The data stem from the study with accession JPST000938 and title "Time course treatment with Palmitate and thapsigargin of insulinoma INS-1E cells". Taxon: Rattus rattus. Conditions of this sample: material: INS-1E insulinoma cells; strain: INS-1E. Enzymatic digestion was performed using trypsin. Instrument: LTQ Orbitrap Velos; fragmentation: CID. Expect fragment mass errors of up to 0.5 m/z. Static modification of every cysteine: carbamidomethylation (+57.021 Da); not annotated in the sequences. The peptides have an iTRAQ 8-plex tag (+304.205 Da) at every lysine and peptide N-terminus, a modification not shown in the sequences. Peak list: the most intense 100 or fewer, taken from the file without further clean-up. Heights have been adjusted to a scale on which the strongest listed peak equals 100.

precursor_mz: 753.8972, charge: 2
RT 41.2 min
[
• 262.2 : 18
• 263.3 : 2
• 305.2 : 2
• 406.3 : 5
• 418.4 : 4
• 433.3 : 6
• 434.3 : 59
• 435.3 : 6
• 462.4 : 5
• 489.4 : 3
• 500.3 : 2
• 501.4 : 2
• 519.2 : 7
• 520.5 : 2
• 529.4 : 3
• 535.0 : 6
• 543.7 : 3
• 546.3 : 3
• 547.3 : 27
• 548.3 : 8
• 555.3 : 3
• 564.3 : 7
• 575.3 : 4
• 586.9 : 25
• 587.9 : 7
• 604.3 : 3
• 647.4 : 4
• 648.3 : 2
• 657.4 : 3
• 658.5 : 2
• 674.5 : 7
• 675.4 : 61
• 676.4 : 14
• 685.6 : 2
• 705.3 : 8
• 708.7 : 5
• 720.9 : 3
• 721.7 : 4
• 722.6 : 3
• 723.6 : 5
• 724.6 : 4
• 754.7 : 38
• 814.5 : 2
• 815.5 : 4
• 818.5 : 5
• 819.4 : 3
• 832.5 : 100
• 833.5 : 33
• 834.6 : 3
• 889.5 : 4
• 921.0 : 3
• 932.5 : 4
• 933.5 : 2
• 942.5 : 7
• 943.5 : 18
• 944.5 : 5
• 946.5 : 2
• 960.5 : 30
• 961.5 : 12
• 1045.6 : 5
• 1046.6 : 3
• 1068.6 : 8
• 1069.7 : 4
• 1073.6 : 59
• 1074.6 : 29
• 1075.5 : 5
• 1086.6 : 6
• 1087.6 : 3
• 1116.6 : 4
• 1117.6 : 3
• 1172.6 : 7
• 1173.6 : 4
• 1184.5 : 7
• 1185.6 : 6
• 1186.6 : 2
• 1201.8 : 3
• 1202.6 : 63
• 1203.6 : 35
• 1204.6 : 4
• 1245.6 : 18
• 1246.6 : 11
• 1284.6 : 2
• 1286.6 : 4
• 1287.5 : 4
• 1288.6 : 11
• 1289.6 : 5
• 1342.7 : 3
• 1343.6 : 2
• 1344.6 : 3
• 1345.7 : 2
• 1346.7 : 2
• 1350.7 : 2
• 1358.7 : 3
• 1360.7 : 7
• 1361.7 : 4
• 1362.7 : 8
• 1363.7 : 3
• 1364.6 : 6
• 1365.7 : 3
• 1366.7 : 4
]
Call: EIQPCLAESR, probability 0.99
Chemical formula: C56[13C]7H107N18[15N]O21S
Calculated mass: 1505.7815 Da
Matched intensity: 57%
Protein match: E3 ubiquitin-protein ligase BRE1B (Rnf40, Q8CJB9)
Neutral mass: 1505.780 Da
Residues the ladder does not order: P4-C5, S9-R10
Fragment annotation: 262.2 (y2) | 406.3 (a1) | 434.3 (b1) | 435.3 (b1 iso1) | 462.4 (y4) | 529.4 (b2-18) | 547.3 (b2) | 548.3 (b2 iso1) | 575.3 (y5) | 647.4 (a3) | 657.4 (b3-18) | 675.4 (b3) | 676.4 (b3 iso1) | 814.5 (y7-18) | 832.5 (y7) | 833.5 (y7 iso1) | 932.5 (b5) | 933.5 (b5 iso1) | 942.5 (y8-18) | 943.5 (y8-17) | 944.5 (y8-17 iso1) | 960.5 (y8) | 961.5 (y8 iso1) | 1045.6 (b6) | 1046.6 (b6 iso1) | 1073.6 (y9) | 1074.6 (y9 iso1) | 1116.6 (b7) | 1117.6 (b7 iso1) | 1245.6 (b8) | 1246.6 (b8 iso1)